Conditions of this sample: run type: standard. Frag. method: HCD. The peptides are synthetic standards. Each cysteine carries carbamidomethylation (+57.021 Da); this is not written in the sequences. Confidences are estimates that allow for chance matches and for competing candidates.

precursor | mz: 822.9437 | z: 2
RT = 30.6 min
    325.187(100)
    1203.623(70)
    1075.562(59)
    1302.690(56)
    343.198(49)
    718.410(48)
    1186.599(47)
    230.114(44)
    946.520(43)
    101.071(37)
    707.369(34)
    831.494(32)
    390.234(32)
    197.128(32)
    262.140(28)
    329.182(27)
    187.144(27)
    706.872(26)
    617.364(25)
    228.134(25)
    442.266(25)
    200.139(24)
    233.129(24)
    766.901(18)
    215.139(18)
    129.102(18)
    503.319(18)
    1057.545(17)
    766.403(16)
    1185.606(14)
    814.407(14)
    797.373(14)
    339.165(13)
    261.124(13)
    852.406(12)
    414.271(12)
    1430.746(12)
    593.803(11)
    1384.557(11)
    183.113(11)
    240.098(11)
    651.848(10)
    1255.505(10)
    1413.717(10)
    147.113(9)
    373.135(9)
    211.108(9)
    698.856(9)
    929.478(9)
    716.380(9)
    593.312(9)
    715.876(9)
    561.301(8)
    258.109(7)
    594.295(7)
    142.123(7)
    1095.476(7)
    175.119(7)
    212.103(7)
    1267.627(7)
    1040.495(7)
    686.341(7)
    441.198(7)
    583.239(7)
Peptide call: ITQVQEDITNLKDK 99%
Modified residues: none
Chemical formula: C70H121N19O26
Monoisotopic mass: 1643.8730 Da
Backbone bonds with an ion: 13 of 13
Order not shown by the fragments: none
Fragment assignments: 101.07 is imm Q, 129.10 is y1-H2O, 147.11 is y1, 187.14 is a2, 197.13 is b2-H2O, 200.14 is int(QV-CO), 212.10 is int(TQ-H2O), 215.14 is b2, 228.13 is int(QV), 230.11 is int(TQ), 240.10 is int(QE-H2O), 258.11 is int(QE), 262.14 is y2, 325.19 is b3-H2O, 329.18 is int(TQV), 343.20 is b3, 373.14 is int(QED), 390.23 is y3, 414.27 is a4, 442.27 is b4, 503.32 is y4, 593.31 is y10-H2O++, 593.80 is y10-NH3++, 617.36 is y5, 651.85 is y11++, 706.87 is y12-H2O++, 707.37 is y12-NH3++, 715.88 is y12++, 716.38 is y12++ isotope, 718.41 is y6, 766.40 is y13++, 766.90 is y13++ isotope, 797.37 is b7-NH3, 831.49 is y7, 946.52 is y8, 1057.55 is y9-H2O, 1075.56 is y9, 1185.61 is y10-H2O, 1186.60 is y10-NH3, 1203.62 is y10, 1302.69 is y11, 1413.72 is y12-NH3, 1430.75 is y12